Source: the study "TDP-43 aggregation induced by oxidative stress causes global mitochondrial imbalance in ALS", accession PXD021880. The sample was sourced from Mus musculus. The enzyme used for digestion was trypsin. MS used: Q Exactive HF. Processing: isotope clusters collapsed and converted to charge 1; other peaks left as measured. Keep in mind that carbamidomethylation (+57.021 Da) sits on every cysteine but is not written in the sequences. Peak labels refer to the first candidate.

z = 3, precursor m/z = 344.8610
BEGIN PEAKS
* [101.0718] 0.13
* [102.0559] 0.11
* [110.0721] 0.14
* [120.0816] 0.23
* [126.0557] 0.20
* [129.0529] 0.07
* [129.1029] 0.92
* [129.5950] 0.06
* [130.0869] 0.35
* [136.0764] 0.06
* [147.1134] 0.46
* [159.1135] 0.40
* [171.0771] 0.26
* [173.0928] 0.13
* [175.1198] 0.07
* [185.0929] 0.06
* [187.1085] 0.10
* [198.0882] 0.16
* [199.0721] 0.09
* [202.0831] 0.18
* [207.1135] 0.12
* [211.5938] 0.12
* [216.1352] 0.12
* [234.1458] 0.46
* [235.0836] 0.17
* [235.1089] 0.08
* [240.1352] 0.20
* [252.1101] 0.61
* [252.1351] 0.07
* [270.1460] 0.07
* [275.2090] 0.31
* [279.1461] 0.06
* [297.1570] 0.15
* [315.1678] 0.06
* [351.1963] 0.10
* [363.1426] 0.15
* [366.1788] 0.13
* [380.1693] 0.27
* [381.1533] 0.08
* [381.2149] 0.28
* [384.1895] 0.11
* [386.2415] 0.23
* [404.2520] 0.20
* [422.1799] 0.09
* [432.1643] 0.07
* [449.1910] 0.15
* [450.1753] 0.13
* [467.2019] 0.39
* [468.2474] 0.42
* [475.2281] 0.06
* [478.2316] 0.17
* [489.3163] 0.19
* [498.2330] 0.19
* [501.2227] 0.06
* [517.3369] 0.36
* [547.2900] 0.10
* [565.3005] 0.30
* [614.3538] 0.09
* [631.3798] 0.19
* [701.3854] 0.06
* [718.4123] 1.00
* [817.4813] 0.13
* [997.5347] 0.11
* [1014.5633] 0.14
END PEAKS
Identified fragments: {"y1+ +K": 147.11, "y2+ +K": 275.21, "y3+ +E": 404.25, "y4+ +L": 517.34, "y5+ +N": 631.38, "y6+ +S": 718.41, "y7+ +V": 817.48, "b3+ +QSV": 315.17, "y1-H2O+": 129.10, "y1-NH3+": 130.09, "y2-NH3++": 129.60, "y3-H2O+": 386.24, "y5-NH3+": 614.35, "y6-NH3+": 701.39, "y6-NH3++": 351.20, "b2-H2O+": 198.09, "b2-NH3+": 199.07, "b3-H2O+": 297.16, "b4-H2O+": 384.19, "b5-H2O+": 498.23, "a1+": 101.07, "imm E": 102.06}
Best candidate: QSVSNLEKK - secure, 99%
Chemical formula: C43H77N13O16; Calculated monoisotopic mass: 1031.5611 Da; Explained intensity: 43%; Protein match: Myosin-9 (Myh9, Q8VDD5)